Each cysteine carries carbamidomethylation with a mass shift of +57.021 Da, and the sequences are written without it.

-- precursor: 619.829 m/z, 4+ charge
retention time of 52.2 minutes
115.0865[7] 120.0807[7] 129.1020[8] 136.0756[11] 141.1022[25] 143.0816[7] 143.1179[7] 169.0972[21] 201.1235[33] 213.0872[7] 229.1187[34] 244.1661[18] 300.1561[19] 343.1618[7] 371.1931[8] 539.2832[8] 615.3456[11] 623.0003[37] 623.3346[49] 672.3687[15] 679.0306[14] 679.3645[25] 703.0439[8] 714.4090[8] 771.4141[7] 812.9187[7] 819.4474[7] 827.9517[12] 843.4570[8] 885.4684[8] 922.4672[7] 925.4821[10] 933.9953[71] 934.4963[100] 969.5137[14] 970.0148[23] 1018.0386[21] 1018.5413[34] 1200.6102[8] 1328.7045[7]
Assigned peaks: 934.4963 -> y16 2+ 13C, 933.9953 -> y16 2+, 623.3346 -> y16 3+ 13C, 623.0003 -> y16 3+, 229.1187 -> b2, 1018.5413 -> y18 2+ 13C, 201.1235 -> a2, 141.1022 -> int AP-CO, 679.3645 -> y18 3+ 13C, 970.0148 -> y17 2+ 13C, 1018.0386 -> y18 2+, 169.0972 -> int AP, 300.1561 -> b3, 244.1661 -> y2, 969.5137 -> y17 2+, 679.0306 -> y18 3+, 827.9517 -> y14 2+, 615.3456 -> y5, 1200.6102 -> y10, 885.4684 -> y15 2+, 129.1020 -> y1-H2O, 539.2832 -> b6, 371.1931 -> b4, 843.4570 -> y7, 714.4090 -> y6, 1328.7045 -> y11, 115.0865 -> int AA-CO, 819.4474 -> y14-NH3 2+, 771.4141 -> y13 2+, 213.0872 -> int PD, 343.1618 -> int DIN, 143.0816 -> int AA
Rank 1: VEAAAPAPDINVKEEVEVKNEPK, probability 99%
Monoisotopic mass: 2475.2857 Da
Share of listed intensity explained: 90%
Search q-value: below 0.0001
Order taken from the database: V1-E2, N11-V12, E14-V16, K19-E21, P22-K23

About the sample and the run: The sample was obtained from Lathyrus oleraceus. Sample conditions: material: chloroplast membrane fraction; extract: sucrose gradient membrane fraction, in-gel tryptic digest. The protease used was trypsin. Instrument used: Orbitrap Eclipse.